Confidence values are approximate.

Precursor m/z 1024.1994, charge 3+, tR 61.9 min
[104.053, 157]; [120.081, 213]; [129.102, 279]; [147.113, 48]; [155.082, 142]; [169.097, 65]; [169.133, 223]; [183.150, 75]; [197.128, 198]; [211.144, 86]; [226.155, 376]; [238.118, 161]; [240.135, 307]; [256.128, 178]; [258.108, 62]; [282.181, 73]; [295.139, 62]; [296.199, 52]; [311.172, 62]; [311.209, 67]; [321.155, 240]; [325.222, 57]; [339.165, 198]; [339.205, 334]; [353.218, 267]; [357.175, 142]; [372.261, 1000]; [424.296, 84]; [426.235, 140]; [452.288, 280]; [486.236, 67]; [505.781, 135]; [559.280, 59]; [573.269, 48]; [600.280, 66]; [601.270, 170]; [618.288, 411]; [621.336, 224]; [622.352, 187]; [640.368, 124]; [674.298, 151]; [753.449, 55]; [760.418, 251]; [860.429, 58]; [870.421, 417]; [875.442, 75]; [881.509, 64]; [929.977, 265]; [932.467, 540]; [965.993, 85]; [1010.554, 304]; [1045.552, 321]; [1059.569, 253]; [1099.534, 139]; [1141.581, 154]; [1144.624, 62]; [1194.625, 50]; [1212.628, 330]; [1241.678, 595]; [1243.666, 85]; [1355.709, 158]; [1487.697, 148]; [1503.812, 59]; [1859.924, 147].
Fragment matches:
147.11: y1+ +K
372.26: y3+ +PK
760.42: y7+
875.44: y8+ +D
932.47: y9+ +G
1045.55: y10+ +I
1144.62: y11+ +V
1241.68: y12+ +P
621.34: y12++
1355.71: y13+ +N
929.98: y18++
211.14: b2+ +LP
282.18: b3+ +A
353.22: b4+ +A
452.29: b5+ +V
640.37: b7+ +ST
753.45: b8+ +L
881.51: b9+ +Q
1010.55: b10+ +E
1141.58: b11+ +M
1212.63: b12+ +A
129.10: y1-H2O+
622.35: b7-H2O+
1194.63: b12-H2O+
183.15: a2+
325.22: a4+
155.08: PG internal
169.10: PA internal
169.13: PV-CO internal
197.13: PV internal
226.16: PK internal
238.12: PGT-H2O internal
240.14: PAA internal
256.13: PGT internal
258.11: QE internal
311.17: NPV internal
339.21: PAAV internal
357.18: PGTT internal
426.24: PAAVS internal
618.29: PGTTFN internal
104.05: Imm-M
120.08: Imm-F
Peptide matches:
* LPAAVSTLQEMAPGTTFNPVIGDSSVDPKK, fairly confident, 95%
Modifications: none | Elemental formula: C135H220N34O45S | Intensity explained: 77% | From protein: 2-oxoadipate dehydrogenase complex component E1 (DHTKD1, Q96HY7) | Organism: Homo sapiens

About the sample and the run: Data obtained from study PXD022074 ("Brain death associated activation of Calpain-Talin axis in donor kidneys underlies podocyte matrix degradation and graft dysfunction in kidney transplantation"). The sample derives from Homo sapiens. The protein sample was treated with trypsin for digestion. Note that the instrument was Q Exactive HF.